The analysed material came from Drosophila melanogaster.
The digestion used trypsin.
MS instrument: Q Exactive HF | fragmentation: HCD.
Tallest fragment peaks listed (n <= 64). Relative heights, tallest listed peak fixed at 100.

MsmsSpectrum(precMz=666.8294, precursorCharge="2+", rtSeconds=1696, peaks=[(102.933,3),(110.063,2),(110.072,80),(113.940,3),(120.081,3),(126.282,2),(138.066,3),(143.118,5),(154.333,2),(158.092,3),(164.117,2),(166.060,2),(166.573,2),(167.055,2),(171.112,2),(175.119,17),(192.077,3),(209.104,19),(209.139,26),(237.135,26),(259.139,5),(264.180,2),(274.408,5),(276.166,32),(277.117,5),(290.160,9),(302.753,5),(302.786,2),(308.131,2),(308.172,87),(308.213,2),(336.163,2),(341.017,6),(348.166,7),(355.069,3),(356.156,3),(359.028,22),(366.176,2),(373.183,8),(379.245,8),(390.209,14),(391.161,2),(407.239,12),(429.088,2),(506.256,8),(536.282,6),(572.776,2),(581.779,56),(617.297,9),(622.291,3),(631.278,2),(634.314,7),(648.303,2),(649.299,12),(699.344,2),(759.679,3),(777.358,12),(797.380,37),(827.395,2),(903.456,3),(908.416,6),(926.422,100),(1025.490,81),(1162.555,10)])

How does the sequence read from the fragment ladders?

The 2+ precursor ion, m/z 666.8294, has neutral mass 1331.644 Da.

For the y series, read from the C-terminus and start from water plus a proton (19.018):
y1 175.119: +156.101 = R
y2 276.166: +101.047 = T
y4 506.256: +230.090 = a gap (could be E + T, or M + V, in either order)
y5 634.314: +128.058 = Q
y6 797.380: +163.066 = Y
y7 926.422: +129.042 = E
y8 1025.490: +99.068 = V
y9 1162.555: +137.065 = H
Remaining mass between the last y ion and MH+: 170.10 = a gap (could be A + V, or G + L/I, in either order)

Here is the b series, read from the N-terminus and starting from a proton (1.007):
b2 171.112: +170.105 = a gap (could be A + V, or G + L/I, in either order)
b3 308.172: +137.060 = H
b4 407.239: +99.067 = V
b5 536.282: +129.043 = E
b6 699.344: +163.062 = Y
b7 827.395: +128.051 = Q

That gives [170.105 Da]HVEYQ[230.090 Da]TR; these steps do not settle the rest.

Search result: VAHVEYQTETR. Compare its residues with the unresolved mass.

- VA: calculated 170.106, observed 170.105
- TE: calculated 230.090, observed 230.090
The peptide's calculated mass is 1331.647 Da.

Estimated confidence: 0.99
Fragment ions: 926.422: y7 | 308.172: b3 | 1025.490: y8 | 110.072: imm H | 581.779: y9^2+ | 797.380: y6 | 276.166: y2 | 209.139: int HV-28 | 237.135: int HV | 209.104: int AH | 175.119: y1 | 407.239: b4 | 1162.555: y9 | 290.160: b3-18 | 617.297: y10^2+ | 506.256: y4 | 379.245: a4 | 634.314: y5 | 348.166: int HVE-18 | 536.282: b5 | 908.416: y7-18 | 143.118: a2 | 259.139: y2-17 | 158.092: y1-17 | 171.112: b2 | 827.395: b7 | 366.176: int HVE | 699.344: b6 | 572.776: y9-18^2+